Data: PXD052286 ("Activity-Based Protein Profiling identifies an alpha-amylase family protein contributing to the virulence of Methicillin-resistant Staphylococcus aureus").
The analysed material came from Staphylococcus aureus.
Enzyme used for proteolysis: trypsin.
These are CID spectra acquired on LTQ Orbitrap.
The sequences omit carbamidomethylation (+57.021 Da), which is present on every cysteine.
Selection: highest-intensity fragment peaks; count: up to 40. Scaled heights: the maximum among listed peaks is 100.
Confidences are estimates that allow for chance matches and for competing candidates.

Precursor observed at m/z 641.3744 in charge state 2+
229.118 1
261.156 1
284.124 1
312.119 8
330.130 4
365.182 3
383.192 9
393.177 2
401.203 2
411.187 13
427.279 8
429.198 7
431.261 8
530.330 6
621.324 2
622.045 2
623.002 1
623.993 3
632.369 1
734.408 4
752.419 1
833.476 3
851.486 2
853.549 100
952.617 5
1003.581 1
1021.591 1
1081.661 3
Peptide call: EAEVPIIVAVNK (confidence 99%)
Chemical formula: C58H100N14O18; Precursor error: +0.2 ppm; Share of listed intensity explained: 90%; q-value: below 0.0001; Protein: Translation initiation factor IF-2 (infB, P65133); Position in protein: 306-317; Precursor neutral mass: 1280.734 Da
Explained peaks:
229.118 1 internal EV
261.156 1 y2
284.124 1 ?
312.119 8 b3-H2O
330.130 4 b3
365.182 3 ?
383.192 9 ?
393.177 2 ?
401.203 2 a4
411.187 13 b4-H2O
427.279 8 y8 2+
429.198 7 b4
431.261 8 y4
530.330 6 y5
621.324 2 b6-H2O
622.045 2 ?
623.002 1 ?
623.993 3 ?
632.369 1 parent-H2O 2+
734.408 4 b7-H2O
752.419 1 b7
833.476 3 b8-H2O
851.486 2 b8
853.549 100 y8
952.617 5 y9
1003.581 1 b10-H2O
1021.591 1 b10
1081.661 3 y10